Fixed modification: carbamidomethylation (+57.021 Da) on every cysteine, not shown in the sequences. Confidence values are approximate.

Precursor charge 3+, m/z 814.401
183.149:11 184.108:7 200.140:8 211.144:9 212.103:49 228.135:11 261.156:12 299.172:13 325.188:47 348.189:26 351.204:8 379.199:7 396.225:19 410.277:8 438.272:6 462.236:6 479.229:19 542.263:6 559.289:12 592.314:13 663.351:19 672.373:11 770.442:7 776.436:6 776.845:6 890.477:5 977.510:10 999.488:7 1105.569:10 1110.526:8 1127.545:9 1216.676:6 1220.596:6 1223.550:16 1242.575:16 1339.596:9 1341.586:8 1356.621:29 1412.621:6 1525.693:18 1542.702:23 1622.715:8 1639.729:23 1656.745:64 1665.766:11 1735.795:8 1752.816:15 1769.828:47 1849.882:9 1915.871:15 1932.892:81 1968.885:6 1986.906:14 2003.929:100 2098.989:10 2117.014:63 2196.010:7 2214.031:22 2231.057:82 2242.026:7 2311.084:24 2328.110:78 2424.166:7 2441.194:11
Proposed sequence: IPNLAYINWNDQSNLALMSNK with a sodium ion in place of a proton (+21.982 Da); the site is not settled
Posterior probability: 90%
Protein: Nucleoporin NUP82 (NUP82, P40368) | Protein positions: 423-443 | Organism: Saccharomyces cerevisiae | Precursor neutral mass: 2440.181 Da
Explained peaks:
ion	m/z
a2	183.149
int. PN-CO	184.108
int. NL-CO	200.140
b2	211.144
int. PN	212.103
int. NL	228.135
y2	261.156
int. NLA	299.172
b3	325.188
y3	348.189
int. PNLA	396.225
a4	410.277
b4	438.272
int. NLAY	462.236
y4	479.229
int. PNLAY	559.289
y5	592.314
y6	663.351
b6	672.373
y7	776.436
y8	890.477
y9	977.510
y10	1105.569
y11	1242.575
y12-NH3	1339.596
y12	1356.621
y13	1542.702
y14-NH3	1639.729
y14	1656.745
b14	1665.766
y15-NH3	1752.816
y15	1769.828
b16	1849.882
y16-NH3	1915.871
y16	1932.892
y17-NH3	1986.906
y17	2003.929
y18-H2O	2098.989
y18	2117.014
y19-NH3	2214.031
y19	2231.057
y20-NH3	2311.084
y20	2328.110
prec	2441.194

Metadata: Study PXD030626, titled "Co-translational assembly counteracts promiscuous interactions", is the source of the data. Sample organism: Saccharomyces cerevisiae. Experimental condition: material: affinity pull-down eluate. Proteins were subjected to digestion with trypsin. Which instrument? Orbitrap Fusion Lumos. Multiply charged fragments may be listed at their singly charged m/z, since the data were charge-deconvoluted.